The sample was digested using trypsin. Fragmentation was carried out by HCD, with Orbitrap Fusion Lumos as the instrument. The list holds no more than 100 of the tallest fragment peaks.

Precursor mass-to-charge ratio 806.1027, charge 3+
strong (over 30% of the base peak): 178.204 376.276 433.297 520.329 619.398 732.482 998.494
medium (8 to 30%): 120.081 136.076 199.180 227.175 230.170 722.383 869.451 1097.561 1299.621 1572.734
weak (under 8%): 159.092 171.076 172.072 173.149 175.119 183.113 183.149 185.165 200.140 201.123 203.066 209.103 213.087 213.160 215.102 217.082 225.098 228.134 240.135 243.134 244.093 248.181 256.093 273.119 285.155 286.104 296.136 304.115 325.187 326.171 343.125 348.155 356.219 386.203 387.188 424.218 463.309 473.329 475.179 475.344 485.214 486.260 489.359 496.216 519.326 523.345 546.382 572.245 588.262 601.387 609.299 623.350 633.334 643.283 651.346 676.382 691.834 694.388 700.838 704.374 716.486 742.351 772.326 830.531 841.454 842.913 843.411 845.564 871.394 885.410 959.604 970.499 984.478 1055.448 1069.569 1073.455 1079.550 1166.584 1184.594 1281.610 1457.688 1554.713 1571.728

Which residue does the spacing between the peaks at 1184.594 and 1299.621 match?
The interval measures 115.027 and matches aspartate (D), residue mass 115.027.

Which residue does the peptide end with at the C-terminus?
K = lysine.

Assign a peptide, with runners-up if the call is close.
LLEASHAFEVSDTGNLIVSGK[+229.1629]
Certainty: confident

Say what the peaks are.
* 376.276 = y1
* 433.297 = y2
* 520.329 = y3
* 619.398 = y4
* 732.482 = y5
* 845.564 = y6
* 959.604 = y7
* 227.175 = b2
* 356.219 = b3
* 651.346 = b6
* 722.383 = b7
* 869.451 = b8
* 998.494 = b9
* 1097.561 = b10
* 1184.594 = b11
* 1299.621 = b12
* 700.838 = b13^2
* 1457.688 = b14
* 1571.728 = b15
* 842.913 = b16^2
* 601.387 = y4-H2O
* 633.334 = b6-H2O
* 704.374 = b7-H2O
* 1079.550 = b10-H2O
* 1166.584 = b11-H2O
* 1281.610 = b12-H2O
* 691.834 = b13-H2O^2
* 1554.713 = b15-NH3
* 199.180 = a2
* 623.350 = a6
* 694.388 = a7
* 841.454 = a8
* 970.499 = a9
* 1069.569 = a10
* 172.072 = int(GN)
* 185.165 = int(IV-CO)
* 200.140 = int(NL-CO)
* 203.066 = int(SD)
* 209.103 = int(HA)
* 213.160 = int(IV)
* 217.082 = int(DT)
* 225.098 = int(SH)
* 228.134 = int(NL)
* 243.134 = int(LE)
* 273.119 = int(TGN)
* 285.155 = int(GNL)
* 286.104 = int(SDT-H2O)
* 296.136 = int(ASH)
* 304.115 = int(SDT)
* 348.155 = int(AFE)
* 386.203 = int(TGNL)
* 485.214 = int(HAFE)
* 120.081 = immonium F
* 230.170 = cleaved tag
* 843.411 = b16^2 isotope
* 1572.734 = b15 isotope

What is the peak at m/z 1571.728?
m/z 1571.728 is b15: the first 15 residues (LLEASHAFEVSDTGN), charge 1+.

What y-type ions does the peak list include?
y1, y2, y3, y4, y5, y6 and y7.

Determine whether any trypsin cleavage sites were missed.
No missed sites.

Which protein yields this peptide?
Fatty acid synthase (Fasn, P19096), residues 937 to 957.